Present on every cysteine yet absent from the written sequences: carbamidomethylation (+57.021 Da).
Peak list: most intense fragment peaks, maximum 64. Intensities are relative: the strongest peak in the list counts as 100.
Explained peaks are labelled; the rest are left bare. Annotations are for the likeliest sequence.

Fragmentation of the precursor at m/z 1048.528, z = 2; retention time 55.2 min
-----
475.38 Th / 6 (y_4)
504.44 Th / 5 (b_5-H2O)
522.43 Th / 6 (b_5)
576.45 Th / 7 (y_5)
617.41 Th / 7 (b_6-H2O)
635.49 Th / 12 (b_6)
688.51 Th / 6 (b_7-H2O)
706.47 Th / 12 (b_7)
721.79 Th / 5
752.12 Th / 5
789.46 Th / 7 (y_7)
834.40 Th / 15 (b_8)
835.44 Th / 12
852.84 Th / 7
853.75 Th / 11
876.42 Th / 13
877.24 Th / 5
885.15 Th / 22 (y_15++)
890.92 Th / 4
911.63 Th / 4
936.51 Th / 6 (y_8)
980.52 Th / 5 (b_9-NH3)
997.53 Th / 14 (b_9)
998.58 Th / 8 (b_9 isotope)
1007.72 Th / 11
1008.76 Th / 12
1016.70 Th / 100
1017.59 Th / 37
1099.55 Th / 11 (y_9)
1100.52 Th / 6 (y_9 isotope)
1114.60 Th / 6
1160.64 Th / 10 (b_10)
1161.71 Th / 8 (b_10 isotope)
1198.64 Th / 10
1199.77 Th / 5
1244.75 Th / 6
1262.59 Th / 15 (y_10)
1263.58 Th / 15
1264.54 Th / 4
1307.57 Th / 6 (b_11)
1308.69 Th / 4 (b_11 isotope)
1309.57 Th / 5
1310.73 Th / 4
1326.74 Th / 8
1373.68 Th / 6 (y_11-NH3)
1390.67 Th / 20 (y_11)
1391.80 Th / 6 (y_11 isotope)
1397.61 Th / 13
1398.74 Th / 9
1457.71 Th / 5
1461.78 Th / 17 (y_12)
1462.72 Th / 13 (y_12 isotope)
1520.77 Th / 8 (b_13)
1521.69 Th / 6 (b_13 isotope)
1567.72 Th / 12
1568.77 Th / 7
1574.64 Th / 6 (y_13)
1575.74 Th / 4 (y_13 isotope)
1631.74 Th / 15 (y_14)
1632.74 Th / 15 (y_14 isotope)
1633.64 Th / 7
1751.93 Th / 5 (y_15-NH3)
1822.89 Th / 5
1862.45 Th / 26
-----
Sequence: LTLHGLAQYYM[+15.9949]NVTEAQK, 0.99
Monoisotopic mass: 2095.0408 Da | Share of listed intensity explained: 46% | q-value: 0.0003 | Protein's organism: Trypanosoma cruzi | Measured neutral mass: 2095.041 Da

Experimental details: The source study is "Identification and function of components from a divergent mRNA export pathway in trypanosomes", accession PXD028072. Sample species: Trypanosoma cruzi Dm28c. Sample details: strain: Dm28c; treatment: pull-down bait TcSub2. Protein cleavage by trypsin. Source instrument: LTQ Orbitrap XL ETD. Fragment tolerance: 0.5 m/z.